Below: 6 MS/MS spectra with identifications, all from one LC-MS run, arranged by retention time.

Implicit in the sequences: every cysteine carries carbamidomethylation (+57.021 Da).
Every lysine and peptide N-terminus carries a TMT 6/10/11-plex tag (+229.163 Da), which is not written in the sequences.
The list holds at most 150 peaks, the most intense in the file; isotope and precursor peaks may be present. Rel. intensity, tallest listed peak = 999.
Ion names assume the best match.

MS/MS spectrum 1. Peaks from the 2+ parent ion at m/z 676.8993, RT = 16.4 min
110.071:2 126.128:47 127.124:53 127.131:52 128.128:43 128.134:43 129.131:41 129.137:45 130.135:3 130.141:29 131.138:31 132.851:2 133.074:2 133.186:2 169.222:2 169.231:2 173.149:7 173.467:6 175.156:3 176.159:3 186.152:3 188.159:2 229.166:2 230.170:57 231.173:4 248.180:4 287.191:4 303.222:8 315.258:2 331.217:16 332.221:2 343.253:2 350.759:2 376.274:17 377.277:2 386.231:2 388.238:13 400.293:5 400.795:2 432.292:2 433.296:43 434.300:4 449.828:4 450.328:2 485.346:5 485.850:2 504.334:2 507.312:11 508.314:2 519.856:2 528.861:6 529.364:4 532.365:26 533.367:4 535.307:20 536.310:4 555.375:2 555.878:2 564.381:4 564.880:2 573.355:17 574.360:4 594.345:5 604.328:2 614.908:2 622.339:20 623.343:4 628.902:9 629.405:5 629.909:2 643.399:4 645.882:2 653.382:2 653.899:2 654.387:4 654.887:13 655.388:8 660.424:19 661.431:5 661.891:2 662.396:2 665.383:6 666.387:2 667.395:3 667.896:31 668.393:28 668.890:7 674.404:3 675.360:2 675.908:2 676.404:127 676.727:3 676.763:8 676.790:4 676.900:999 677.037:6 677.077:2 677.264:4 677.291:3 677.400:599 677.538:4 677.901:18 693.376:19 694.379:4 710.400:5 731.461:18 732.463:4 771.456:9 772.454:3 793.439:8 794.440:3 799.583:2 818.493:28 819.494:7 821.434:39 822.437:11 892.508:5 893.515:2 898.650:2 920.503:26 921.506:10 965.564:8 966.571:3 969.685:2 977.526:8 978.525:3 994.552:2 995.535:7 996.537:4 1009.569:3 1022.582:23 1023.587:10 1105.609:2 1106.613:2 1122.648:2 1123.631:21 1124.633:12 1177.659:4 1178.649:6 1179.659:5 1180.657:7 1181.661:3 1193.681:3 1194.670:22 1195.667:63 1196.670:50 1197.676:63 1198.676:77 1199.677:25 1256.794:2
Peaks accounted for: 376.274 (y1), 433.296 (y2), 532.365 (y3), 660.424 (y4), 731.461 (y5), 818.493 (y6), 965.564 (y7), 1022.582 (y8), 331.217 (b1), 388.238 (b2), 535.307 (b3), 622.339 (b4), 693.376 (b5), 821.434 (b6), 920.503 (b7), 977.526 (b8), 643.399 (y4-NH3), 604.328 (b4-H2O), 303.222 (a1), 507.312 (a3), 594.345 (a4), 665.383 (a5), 793.439 (a6), 892.508 (a7), 667.896 (precursor-H2O²⁺), 676.900 (precursor²⁺), 230.170 (intact tag), 126.128 (reporter), 127.124 (reporter), 127.131 (reporter), 128.128 (reporter), 128.134 (reporter), 129.131 (reporter), 129.137 (reporter), 130.135 (reporter), 130.141 (reporter), 131.138 (reporter), 231.173 (intact tag 13C), 332.221 (b1 13C), 377.277 (y1 13C), 434.300 (y2 13C), 508.314 (a3 13C), 533.367 (y3 13C), 536.310 (b3 13C), 623.343 (b4 13C), 661.431 (y4 13C), 666.387 (a5 13C), 668.393 (precursor-H2O²⁺ 13C), 668.890 (precursor-H2O²⁺ 13C2), 694.379 (b5 13C), 732.463 (y5 13C), 794.440 (a6 13C), 819.494 (y6 13C), 822.437 (b6 13C), 893.515 (a7 13C), 921.506 (b7 13C), 966.571 (y7 13C), 978.525 (b8 13C), 1023.587 (y8 13C)
Match: TGFSAQVGK [0.99]
Mods: only the fixed ones; Calculated monoisotopic mass: 1351.7865 Da; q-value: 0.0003; Taxon: Chaetomium thermophilum; Order taken from the database: none

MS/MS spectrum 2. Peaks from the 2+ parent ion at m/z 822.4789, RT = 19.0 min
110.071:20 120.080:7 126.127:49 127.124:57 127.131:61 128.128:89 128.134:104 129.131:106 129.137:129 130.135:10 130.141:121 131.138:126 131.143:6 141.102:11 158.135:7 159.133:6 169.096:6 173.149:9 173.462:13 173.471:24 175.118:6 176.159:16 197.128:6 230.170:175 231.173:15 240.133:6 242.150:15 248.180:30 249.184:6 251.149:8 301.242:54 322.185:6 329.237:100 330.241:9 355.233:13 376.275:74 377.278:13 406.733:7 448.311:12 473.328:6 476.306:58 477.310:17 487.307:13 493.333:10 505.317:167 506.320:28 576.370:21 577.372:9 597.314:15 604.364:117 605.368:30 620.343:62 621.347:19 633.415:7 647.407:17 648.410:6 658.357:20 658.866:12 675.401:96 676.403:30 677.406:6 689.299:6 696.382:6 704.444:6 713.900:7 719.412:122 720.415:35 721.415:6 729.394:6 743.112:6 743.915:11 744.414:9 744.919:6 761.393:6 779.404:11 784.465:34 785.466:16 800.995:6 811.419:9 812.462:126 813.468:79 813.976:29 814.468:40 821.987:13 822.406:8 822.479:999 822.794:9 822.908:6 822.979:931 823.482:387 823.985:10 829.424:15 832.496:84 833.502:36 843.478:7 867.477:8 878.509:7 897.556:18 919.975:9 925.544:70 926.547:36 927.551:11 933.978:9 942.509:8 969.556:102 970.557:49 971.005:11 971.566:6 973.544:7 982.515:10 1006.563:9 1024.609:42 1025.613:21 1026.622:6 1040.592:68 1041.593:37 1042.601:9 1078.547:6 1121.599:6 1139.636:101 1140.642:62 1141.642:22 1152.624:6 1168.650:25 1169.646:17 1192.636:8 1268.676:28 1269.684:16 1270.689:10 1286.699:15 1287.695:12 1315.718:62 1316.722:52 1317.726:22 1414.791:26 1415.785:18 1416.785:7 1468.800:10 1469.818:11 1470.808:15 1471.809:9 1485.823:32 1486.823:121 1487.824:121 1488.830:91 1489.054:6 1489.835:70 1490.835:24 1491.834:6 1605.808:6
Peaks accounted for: 376.275 (y1), 505.317 (y2), 620.343 (y3), 719.412 (y4), 832.496 (y5), 969.556 (y6), 1040.592 (y7), 1168.650 (y8), 1315.718 (y9), 658.357 (y9²⁺), 329.237 (b1), 476.306 (b2), 604.364 (b3), 675.401 (b4), 812.462 (b5), 406.733 (b5²⁺), 925.544 (b6), 1024.609 (b7), 1139.636 (b8), 1268.676 (b9), 487.307 (y2-H2O), 301.242 (a1), 448.311 (a2), 576.370 (a3), 647.407 (a4), 784.465 (a5), 822.479 (precursor²⁺), 251.149 (int(HI)), 322.185 (int(AHI)), 110.071 (imm H), 120.080 (imm F), 230.170 (intact tag), 126.127 (reporter), 127.124 (reporter), 127.131 (reporter), 128.128 (reporter), 128.134 (reporter), 129.131 (reporter), 129.137 (reporter), 130.135 (reporter), 130.141 (reporter), 131.138 (reporter), 131.143 (reporter), 231.173 (intact tag 13C), 330.241 (b1 13C), 377.278 (y1 13C), 477.310 (b2 13C), 506.320 (y2 13C), 577.372 (a3 13C), 605.368 (b3 13C), 621.347 (y3 13C), 648.410 (a4 13C), 676.403 (b4 13C), 677.406 (b4 13C2), 720.415 (y4 13C), 721.415 (y4 13C2), 785.466 (a5 13C), 813.468 (b5 13C), 814.468 (b5 13C2), 822.979 (precursor²⁺ 13C), 823.482 (precursor²⁺ 13C2), 823.985 (precursor²⁺ 13C3), 833.502 (y5 13C), 926.547 (b6 13C), 927.551 (b6 13C2), 970.557 (y6 13C), 971.566 (y6 13C2), 1025.613 (b7 13C), 1026.622 (b7 13C2), 1041.593 (y7 13C), 1042.601 (y7 13C2), 1140.642 (b8 13C), 1141.642 (b8 13C2), 1169.646 (y8 13C), 1269.684 (b9 13C), 1270.689 (b9 13C2), 1316.722 (y9 13C), 1317.726 (y9 13C2)
Match: VFQAHIVDEK [0.99]
Mods: only the fixed ones; Calculated monoisotopic mass: 1642.9448 Da; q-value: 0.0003; Taxon: Chaetomium thermophilum; Order taken from the database: none

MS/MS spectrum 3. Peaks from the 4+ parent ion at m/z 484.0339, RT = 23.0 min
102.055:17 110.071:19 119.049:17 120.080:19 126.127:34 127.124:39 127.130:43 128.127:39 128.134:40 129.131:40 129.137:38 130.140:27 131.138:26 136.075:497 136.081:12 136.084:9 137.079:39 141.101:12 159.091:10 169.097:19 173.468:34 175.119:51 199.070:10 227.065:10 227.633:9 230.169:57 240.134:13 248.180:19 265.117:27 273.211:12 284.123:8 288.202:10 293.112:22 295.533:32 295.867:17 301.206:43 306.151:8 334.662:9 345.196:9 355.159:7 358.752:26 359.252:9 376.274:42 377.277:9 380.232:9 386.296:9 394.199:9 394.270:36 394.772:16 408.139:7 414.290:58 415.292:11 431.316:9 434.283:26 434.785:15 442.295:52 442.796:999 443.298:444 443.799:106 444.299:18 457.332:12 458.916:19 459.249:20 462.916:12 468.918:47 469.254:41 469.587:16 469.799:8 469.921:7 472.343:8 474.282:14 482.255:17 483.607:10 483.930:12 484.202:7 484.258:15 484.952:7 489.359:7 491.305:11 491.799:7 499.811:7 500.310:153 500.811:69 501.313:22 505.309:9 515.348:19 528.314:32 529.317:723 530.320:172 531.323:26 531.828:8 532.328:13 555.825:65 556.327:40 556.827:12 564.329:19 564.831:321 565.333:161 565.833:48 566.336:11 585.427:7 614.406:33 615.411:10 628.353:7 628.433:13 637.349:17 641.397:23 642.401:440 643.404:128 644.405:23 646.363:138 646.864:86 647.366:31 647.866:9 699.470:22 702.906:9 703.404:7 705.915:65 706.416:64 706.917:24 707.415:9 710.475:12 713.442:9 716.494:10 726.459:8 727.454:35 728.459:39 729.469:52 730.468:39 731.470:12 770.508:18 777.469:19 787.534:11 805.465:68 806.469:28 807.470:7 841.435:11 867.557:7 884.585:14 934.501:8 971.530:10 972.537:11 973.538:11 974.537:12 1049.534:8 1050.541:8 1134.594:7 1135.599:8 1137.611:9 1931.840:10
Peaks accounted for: 175.119 (y1), 716.494 (y4), 358.752 (y4²⁺), 787.534 (y5), 394.270 (y5²⁺), 884.585 (y6), 442.796 (y6²⁺), 295.533 (y6³⁺), 500.310 (y7²⁺), 564.831 (y8²⁺), 646.363 (y9²⁺), 702.906 (y10²⁺), 301.206 (b1), 414.290 (b2), 529.317 (b3), 642.401 (b4), 805.465 (b5), 934.501 (b6), 1049.534 (b7), 515.348 (y2-NH3), 628.433 (y3-NH3), 699.470 (y4-NH3), 770.508 (y5-NH3), 867.557 (y6-NH3), 434.283 (y6-NH3²⁺), 491.305 (y7-H2O²⁺), 491.799 (y7-NH3²⁺), 555.825 (y8-H2O²⁺), 273.211 (a1), 386.296 (a2), 614.406 (a4), 777.469 (a5), 141.101 (int(PA-CO)), 169.097 (int(PA)), 240.134 (int(PAA)), 265.117 (int(YE-CO)), 284.123 (int(DPA)), 293.112 (int(YE)), 355.159 (int(DPAA)), 408.139 (int(YED)), 710.475 (int(PAAIK)), 102.055 (imm E), 136.075 (imm Y), 230.169 (intact tag), 126.127 (reporter), 127.124 (reporter), 127.130 (reporter), 128.127 (reporter), 128.134 (reporter), 129.131 (reporter), 129.137 (reporter), 130.140 (reporter), 131.138 (reporter), 137.079 (imm Y 13C), 295.867 (y6³⁺ 13C), 359.252 (y4²⁺ 13C), 394.772 (y5²⁺ 13C), 415.292 (b2 13C), 434.785 (y6-NH3²⁺ 13C), 443.298 (y6²⁺ 13C), 443.799 (y6²⁺ 13C2), 444.299 (y6²⁺ 13C3), 500.811 (y7²⁺ 13C), 501.313 (y7²⁺ 13C2), 530.320 (b3 13C), 531.323 (b3 13C2), 532.328 (b3 13C3), 556.327 (y8-H2O²⁺ 13C), 556.827 (y8-H2O²⁺ 13C2), 565.333 (y8²⁺ 13C), 565.833 (y8²⁺ 13C2), 566.336 (y8²⁺ 13C3), 615.411 (a4 13C), 643.404 (b4 13C), 644.405 (b4 13C2), 646.864 (y9²⁺ 13C), 647.366 (y9²⁺ 13C2), 647.866 (y9²⁺ 13C3), 703.404 (y10²⁺ 13C), 806.469 (b5 13C), 807.470 (b5 13C2), 1050.541 (b7 13C)
Match: ALDLYEDPAAIKR [0.99]
Mods: only the fixed ones; Calculated monoisotopic mass: 1932.1086 Da; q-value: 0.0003; Taxon: Chaetomium thermophilum; Order taken from the database: A10-K12

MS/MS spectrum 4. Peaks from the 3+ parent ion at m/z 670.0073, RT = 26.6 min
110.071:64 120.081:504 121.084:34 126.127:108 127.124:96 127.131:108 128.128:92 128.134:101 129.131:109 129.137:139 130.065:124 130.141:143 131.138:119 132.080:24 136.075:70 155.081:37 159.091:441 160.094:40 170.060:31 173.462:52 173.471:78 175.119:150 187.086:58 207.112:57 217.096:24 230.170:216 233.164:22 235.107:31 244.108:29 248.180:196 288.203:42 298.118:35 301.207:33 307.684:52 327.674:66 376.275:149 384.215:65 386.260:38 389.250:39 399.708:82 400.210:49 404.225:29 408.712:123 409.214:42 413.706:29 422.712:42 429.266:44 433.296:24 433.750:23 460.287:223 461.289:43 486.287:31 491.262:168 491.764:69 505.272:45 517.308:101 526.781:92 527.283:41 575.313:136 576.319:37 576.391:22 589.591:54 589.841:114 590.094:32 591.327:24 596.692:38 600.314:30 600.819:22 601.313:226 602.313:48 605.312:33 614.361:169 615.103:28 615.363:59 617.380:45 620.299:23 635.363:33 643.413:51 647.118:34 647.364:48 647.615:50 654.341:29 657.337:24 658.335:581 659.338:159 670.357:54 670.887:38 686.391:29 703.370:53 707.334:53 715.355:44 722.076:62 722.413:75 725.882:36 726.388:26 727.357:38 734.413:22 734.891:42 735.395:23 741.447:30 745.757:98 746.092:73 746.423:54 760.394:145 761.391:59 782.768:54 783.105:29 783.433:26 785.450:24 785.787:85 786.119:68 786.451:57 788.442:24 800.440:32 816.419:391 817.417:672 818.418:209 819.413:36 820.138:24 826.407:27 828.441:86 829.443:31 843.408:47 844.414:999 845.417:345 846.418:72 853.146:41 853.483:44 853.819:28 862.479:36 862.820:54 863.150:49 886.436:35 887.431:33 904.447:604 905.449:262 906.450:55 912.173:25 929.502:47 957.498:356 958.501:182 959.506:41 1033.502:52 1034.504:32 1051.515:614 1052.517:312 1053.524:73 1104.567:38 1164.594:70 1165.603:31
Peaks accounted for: 175.119 (y1), 288.203 (y2), 389.250 (y3), 460.287 (y4), 575.313 (y5), 703.370 (y6), 760.394 (y7), 817.417 (y8), 904.447 (y9), 1051.515 (y10), 1164.594 (y11), 301.207 (b1), 429.266 (b2), 486.287 (b3), 601.313 (b4), 658.335 (b5), 844.414 (b6), 957.498 (b7), 1104.567 (b8), 886.436 (y9-H2O), 1033.502 (y10-H2O), 826.407 (b6-H2O), 816.419 (a6), 929.502 (a7), 207.112 (int(FS-CO)), 217.096 (int(FS-H2O)), 235.107 (int(FS)), 244.108 (int(GW)), 120.081 (imm F), 159.091 (imm W), 230.170 (intact tag), 126.127 (reporter), 127.124 (reporter), 127.131 (reporter), 128.128 (reporter), 128.134 (reporter), 129.131 (reporter), 129.137 (reporter), 130.141 (reporter), 131.138 (reporter), 121.084 (imm F 13C), 160.094 (imm W 13C), 461.289 (y4 13C), 576.319 (y5 13C), 602.313 (b4 13C), 659.338 (b5 13C), 761.391 (y7 13C), 818.418 (y8 13C), 845.417 (b6 13C), 846.418 (b6 13C2), 905.449 (y9 13C), 906.450 (y9 13C2), 958.501 (b7 13C), 959.506 (b7 13C2), 1034.504 (y10-H2O 13C), 1052.517 (y10 13C), 1053.524 (y10 13C2), 1165.603 (y11 13C)
Match: AQGDGWIFSGGQDATIR [0.99]
Mods: only the fixed ones; Calculated monoisotopic mass: 2007.0013 Da; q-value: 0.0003; Taxon: Chaetomium thermophilum; Order taken from the database: none

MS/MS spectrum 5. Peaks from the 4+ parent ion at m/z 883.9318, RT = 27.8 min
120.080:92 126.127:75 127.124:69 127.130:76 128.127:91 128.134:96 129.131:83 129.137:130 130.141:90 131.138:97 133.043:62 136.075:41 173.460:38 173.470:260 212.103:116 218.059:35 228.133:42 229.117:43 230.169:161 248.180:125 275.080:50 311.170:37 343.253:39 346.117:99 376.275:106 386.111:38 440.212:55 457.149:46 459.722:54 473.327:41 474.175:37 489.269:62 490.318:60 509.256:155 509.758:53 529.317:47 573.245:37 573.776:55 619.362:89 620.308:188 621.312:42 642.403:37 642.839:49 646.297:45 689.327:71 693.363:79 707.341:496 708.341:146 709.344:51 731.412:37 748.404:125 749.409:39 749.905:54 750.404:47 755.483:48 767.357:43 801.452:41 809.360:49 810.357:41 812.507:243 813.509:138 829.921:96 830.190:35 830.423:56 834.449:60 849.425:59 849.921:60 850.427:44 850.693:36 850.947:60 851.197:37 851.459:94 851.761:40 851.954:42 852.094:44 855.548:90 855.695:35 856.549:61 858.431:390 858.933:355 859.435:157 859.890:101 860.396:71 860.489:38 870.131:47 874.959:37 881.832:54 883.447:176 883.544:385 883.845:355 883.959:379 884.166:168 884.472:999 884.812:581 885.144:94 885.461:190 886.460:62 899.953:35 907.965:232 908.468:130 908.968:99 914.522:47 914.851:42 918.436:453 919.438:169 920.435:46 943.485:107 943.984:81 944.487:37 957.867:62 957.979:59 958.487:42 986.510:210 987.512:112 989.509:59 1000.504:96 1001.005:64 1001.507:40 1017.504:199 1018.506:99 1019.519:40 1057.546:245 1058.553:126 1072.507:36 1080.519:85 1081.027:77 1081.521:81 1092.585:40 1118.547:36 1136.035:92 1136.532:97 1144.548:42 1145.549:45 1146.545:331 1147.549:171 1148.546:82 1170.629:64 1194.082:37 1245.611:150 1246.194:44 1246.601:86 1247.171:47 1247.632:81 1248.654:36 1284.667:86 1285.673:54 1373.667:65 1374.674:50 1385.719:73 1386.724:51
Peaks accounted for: 376.275 (y1), 490.318 (y2), 619.362 (y3), 748.404 (y4), 986.510 (y6), 1057.546 (y7), 1170.629 (y8), 1284.667 (y9), 642.839 (y9²⁺), 1385.719 (y10), 693.363 (y10²⁺), 749.905 (y11²⁺), 829.921 (y12²⁺), 858.431 (y13²⁺), 907.965 (y14²⁺), 943.485 (y15²⁺), 1000.504 (y16²⁺), 1080.519 (y17²⁺), 1144.548 (y18²⁺), 1194.082 (y19²⁺), 489.269 (b2), 620.308 (b3), 707.341 (b4), 918.436 (b6), 1017.504 (b7), 1146.545 (b8), 1245.611 (b9), 1373.667 (b10), 849.425 (y13-H2O²⁺), 1136.035 (y18-NH3²⁺), 689.327 (b4-H2O), 989.509 (a7), 1118.547 (a8), 212.103 (int(PN)), 218.059 (int(GC)), 228.133 (int(VQ)), 229.117 (int(VE)), 275.080 (int(CN)), 311.170 (int(PNV)), 346.117 (int(CNA)), 440.212 (int(PNVE)), 474.175 (int(QCNA)), 133.043 (imm C(cam)), 230.169 (intact tag), 126.127 (reporter), 127.124 (reporter), 127.130 (reporter), 128.127 (reporter), 128.134 (reporter), 129.131 (reporter), 129.137 (reporter), 130.141 (reporter), 131.138 (reporter), 621.312 (b3 13C), 708.341 (b4 13C), 709.344 (b4 13C2), 749.409 (y4 13C), 750.404 (y11²⁺ 13C), 830.423 (y12²⁺ 13C), 849.921 (y13-H2O²⁺ 13C), 850.427 (y13-H2O²⁺ 13C2), 858.933 (y13²⁺ 13C), 859.435 (y13²⁺ 13C2), 908.468 (y14²⁺ 13C), 908.968 (y14²⁺ 13C2), 919.438 (b6 13C), 920.435 (b6 13C2), 943.984 (y15²⁺ 13C), 944.487 (y15²⁺ 13C2), 987.512 (y6 13C), 1001.005 (y16²⁺ 13C), 1001.507 (y16²⁺ 13C2), 1018.506 (b7 13C), 1058.553 (y7 13C), 1081.027 (y17²⁺ 13C), 1081.521 (y17²⁺ 13C2), 1136.532 (y18-NH3²⁺ 13C), 1147.549 (b8 13C), 1148.546 (b8 13C2), 1285.673 (y9 13C), 1374.674 (b10 13C), 1386.724 (y10 13C)
Match: QMMSPNVEVQCNAVGCITNLATHEENK [0.99]
Mods: only the fixed ones; Calculated monoisotopic mass: 3531.6984 Da; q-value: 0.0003; Taxon: Chaetomium thermophilum; Order taken from the database: Q1-M2, P5-N6, T22-H23

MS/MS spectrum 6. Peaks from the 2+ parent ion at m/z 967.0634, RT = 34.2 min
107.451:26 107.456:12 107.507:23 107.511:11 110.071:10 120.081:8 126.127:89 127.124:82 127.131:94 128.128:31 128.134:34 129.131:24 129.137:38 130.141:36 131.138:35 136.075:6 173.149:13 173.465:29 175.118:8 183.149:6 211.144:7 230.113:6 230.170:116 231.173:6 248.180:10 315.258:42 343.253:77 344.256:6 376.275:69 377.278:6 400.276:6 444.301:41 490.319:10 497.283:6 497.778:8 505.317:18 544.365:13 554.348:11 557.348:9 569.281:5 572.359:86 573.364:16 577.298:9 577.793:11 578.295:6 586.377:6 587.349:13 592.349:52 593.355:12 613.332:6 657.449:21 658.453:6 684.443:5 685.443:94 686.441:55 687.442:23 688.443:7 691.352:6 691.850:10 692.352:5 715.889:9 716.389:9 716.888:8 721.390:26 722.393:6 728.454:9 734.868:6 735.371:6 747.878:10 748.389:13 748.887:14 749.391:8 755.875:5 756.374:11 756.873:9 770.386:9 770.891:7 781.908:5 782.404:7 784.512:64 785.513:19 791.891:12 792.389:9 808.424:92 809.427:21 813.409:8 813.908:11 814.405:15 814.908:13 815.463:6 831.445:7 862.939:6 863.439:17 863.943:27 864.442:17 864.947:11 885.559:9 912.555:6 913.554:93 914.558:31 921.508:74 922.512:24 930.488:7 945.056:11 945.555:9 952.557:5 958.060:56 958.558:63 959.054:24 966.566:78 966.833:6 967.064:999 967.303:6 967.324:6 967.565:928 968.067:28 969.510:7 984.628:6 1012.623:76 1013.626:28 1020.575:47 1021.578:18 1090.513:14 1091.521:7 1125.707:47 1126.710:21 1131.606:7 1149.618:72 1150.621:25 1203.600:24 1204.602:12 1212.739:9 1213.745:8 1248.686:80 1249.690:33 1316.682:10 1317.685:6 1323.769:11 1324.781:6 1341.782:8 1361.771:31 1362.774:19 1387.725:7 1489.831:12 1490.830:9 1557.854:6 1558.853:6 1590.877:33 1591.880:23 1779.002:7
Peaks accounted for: 376.275 (y1), 505.317 (y2), 592.349 (y3), 721.390 (y4), 808.424 (y5), 921.508 (y6), 1020.575 (y7), 1149.618 (y8), 1248.686 (y9), 1361.771 (y10), 1489.831 (y11), 1590.877 (y12), 343.253 (b1), 444.301 (b2), 572.359 (b3), 685.443 (b4), 784.512 (b5), 913.554 (b6), 1012.623 (b7), 1125.707 (b8), 1212.739 (b9), 1341.782 (b10), 1557.854 (b12), 1131.606 (y8-H2O), 554.348 (b3-H2O), 1323.769 (b10-H2O), 315.258 (a1), 544.365 (a3), 657.449 (a4), 885.559 (a6), 984.628 (a7), 958.060 (precursor-H2O²⁺), 967.064 (precursor²⁺), 230.113 (int(TQ)), 230.170 (intact tag), 126.127 (reporter), 127.124 (reporter), 127.131 (reporter), 128.128 (reporter), 128.134 (reporter), 129.131 (reporter), 129.137 (reporter), 130.141 (reporter), 131.138 (reporter), 231.173 (intact tag 13C), 344.256 (b1 13C), 377.278 (y1 13C), 573.364 (b3 13C), 593.355 (y3 13C), 658.453 (a4 13C), 686.441 (b4 13C), 687.442 (b4 13C2), 688.443 (b4 13C3), 722.393 (y4 13C), 785.513 (b5 13C), 809.427 (y5 13C), 914.558 (b6 13C), 922.512 (y6 13C), 958.558 (precursor-H2O²⁺ 13C), 959.054 (precursor-H2O²⁺ 13C2), 967.565 (precursor²⁺ 13C), 968.067 (precursor²⁺ 13C2), 1013.626 (b7 13C), 1021.578 (y7 13C), 1126.710 (b8 13C), 1150.621 (y8 13C), 1213.745 (b9 13C), 1249.690 (y9 13C), 1324.781 (b10-H2O 13C), 1362.774 (y10 13C), 1490.830 (y11 13C), 1558.853 (b12 13C), 1591.880 (y12 13C)
Match: ITQIVEVISESEK [0.99]
Mods: only the fixed ones; Calculated monoisotopic mass: 1932.1185 Da; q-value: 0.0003; Taxon: Chaetomium thermophilum; Order taken from the database: none

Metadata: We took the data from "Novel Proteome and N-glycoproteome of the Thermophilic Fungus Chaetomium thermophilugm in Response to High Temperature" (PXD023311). Material from Thermochaetoides thermophila was analysed. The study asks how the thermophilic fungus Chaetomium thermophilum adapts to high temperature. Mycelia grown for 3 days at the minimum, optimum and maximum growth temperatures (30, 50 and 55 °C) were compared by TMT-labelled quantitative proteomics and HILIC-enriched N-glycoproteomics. Enzymatic digestion was performed using trypsin. Fragmentation was carried out by HCD, with Q Exactive Plus as the instrument.